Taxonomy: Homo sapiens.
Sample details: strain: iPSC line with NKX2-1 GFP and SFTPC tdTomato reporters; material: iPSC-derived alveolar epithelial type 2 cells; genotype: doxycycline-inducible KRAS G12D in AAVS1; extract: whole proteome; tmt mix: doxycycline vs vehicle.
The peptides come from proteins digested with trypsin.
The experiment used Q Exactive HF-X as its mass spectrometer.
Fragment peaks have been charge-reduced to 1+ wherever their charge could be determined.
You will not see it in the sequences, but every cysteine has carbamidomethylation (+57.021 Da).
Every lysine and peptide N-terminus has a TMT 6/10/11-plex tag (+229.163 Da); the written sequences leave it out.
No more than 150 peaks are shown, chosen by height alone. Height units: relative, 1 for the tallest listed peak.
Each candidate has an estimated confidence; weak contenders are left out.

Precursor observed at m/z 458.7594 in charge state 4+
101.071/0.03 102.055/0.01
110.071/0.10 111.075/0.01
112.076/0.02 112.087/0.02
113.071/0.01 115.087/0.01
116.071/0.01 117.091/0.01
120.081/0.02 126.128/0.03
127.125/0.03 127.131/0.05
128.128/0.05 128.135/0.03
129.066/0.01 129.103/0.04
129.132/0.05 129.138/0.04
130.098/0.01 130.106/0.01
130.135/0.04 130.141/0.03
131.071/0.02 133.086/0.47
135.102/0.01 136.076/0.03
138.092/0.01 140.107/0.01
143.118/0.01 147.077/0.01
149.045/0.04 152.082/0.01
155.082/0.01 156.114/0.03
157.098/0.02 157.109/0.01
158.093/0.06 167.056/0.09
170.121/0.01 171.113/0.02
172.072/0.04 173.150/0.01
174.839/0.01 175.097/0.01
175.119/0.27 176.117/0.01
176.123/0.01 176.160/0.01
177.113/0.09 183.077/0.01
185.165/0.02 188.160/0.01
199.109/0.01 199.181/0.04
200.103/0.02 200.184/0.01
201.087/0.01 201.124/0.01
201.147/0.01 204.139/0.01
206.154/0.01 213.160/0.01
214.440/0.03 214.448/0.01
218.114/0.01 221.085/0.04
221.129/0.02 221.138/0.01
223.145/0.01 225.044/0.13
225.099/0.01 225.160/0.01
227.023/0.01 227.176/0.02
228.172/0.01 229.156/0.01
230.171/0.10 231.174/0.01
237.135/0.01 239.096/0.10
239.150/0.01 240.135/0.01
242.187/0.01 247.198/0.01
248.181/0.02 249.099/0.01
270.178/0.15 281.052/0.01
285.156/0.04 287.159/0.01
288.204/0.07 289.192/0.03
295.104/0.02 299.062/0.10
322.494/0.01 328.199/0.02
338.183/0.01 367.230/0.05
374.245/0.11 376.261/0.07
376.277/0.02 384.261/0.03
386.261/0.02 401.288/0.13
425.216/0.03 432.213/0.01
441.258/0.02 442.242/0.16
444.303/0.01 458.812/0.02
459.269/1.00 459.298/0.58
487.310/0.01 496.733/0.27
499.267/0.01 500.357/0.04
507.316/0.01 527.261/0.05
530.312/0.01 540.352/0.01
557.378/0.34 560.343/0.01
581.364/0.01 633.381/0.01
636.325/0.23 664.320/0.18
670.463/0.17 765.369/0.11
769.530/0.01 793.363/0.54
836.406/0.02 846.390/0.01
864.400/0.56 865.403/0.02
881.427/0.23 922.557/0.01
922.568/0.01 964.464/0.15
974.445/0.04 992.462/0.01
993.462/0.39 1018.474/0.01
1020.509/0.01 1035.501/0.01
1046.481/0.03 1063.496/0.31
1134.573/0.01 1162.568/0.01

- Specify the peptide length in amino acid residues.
  Residue count: 14.

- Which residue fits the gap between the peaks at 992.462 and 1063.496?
  Delta = 71.034; match: alanine (A) (residue mass 71.037).

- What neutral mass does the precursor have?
  Neutral mass = 4 × (m/z − 1.00728) = 1831.008 Da.

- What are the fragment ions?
  y1 175.119
y2 288.204
y3 401.288
y3++ 201.147
y4 500.357
y5 557.378
y6 670.463
y7 769.530
b1 367.230
b2 527.261
b3 664.320
b4 793.363
b5 864.400
b6 992.462
b6++ 496.733
b7 1063.496
b8 1162.568
y1-H2O 157.109
y1-NH3 158.093
y3-NH3 384.261
y5-NH3 540.352
b5-H2O 846.390
b6-H2O 974.445
a2 499.267
a3 636.325
a4 765.369
a5 836.406
a6 964.464
a7 1035.501
a8 1134.573
internal GV-CO 129.103
internal AV-CO 143.118
internal GV 157.098
internal AV 171.113
internal EA-H2O 183.077
internal VL-CO 185.165
internal LL-CO 199.181
internal AQ 200.103
internal EA 201.087
internal VL 213.160
internal LL 227.176
immonium Q 101.071
immonium E 102.055
immonium H 110.071
immonium R-NH3 112.087
tag ion 230.171
tag reporter 126.128
tag reporter 127.125
tag reporter 127.131
tag reporter 128.128
tag reporter 128.135
tag reporter 129.132
tag reporter 129.138
tag reporter 130.135
tag reporter 130.141
immonium H isotope 111.075
y1 isotope 176.123
internal LL-CO isotope 200.184
tag ion isotope 231.174
b5 isotope 865.403

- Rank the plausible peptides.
  HCHEAQAVLGVLLR
Reliability: confident, 99%
Runners-up: none in contention